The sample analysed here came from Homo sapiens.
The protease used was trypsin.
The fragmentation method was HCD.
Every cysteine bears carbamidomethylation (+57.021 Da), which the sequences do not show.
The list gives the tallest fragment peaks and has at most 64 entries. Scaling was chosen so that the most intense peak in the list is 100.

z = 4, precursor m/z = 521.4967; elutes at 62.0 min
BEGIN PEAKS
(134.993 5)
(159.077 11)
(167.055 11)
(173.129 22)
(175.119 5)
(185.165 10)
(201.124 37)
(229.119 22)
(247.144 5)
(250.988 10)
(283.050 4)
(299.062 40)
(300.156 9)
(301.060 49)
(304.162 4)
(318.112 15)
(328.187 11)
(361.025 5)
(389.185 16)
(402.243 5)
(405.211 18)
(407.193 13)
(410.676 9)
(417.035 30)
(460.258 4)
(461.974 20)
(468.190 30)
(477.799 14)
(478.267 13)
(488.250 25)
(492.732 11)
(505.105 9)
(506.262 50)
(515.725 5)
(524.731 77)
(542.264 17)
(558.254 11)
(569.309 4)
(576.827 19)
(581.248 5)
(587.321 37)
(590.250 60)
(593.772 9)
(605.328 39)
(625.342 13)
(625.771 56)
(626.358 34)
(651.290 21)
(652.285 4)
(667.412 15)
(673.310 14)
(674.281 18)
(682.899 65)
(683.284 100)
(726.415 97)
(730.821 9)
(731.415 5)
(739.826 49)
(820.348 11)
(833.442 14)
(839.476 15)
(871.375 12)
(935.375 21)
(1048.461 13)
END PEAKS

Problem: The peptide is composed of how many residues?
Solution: Peptide length = 18 residues.

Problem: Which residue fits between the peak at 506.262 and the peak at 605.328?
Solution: The separation is 99.066, consistent with valine (V) at residue mass 99.068.

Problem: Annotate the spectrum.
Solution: b2 (159.077), y1 (175.119), int. ID-CO (201.124), int. ID (229.119), int. FV (247.144), int. IDA (300.156), y2 (304.162), int. DAM (318.112), int. VID (328.187), b4-H2O (389.185), y3 (405.211), b4 (407.193), y6++ (410.676), y7++ (468.190), a5 (478.267), b5-H2O (488.250), y8-CH4SO++ (492.732), b5 (506.262), y8-H2O++ (515.725), y8++ (524.731), y4 (542.264), y9-CH4SO++ (558.254), y9-H2O++ (581.248), b6-H2O (587.321), y9++ (590.250), y10-CH4SO++ (593.772), b6 (605.328), y10++ (625.771), y5 (673.310), y11-H2O++ (674.281), y11++ (683.284), y12-H2O++ (730.821), y12++ (739.826), y6 (820.348), b8 (833.442), y7-CH4SO (871.375), y7 (935.375), y8 (1048.461)

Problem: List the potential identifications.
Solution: TGTFVVIDAMLDM(ox)MHTER, very likely, 95%

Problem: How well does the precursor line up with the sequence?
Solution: By calculation the m/z is 521.4969, which means an error of -0.3 ppm.

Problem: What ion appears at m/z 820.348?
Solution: mz=820.348; ion=y6; description=the last 6 residues (MMHTER), charge 1+

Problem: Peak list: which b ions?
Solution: b2, b4, b5, b6 and b8.

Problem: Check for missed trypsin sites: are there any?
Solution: No missed cleavages.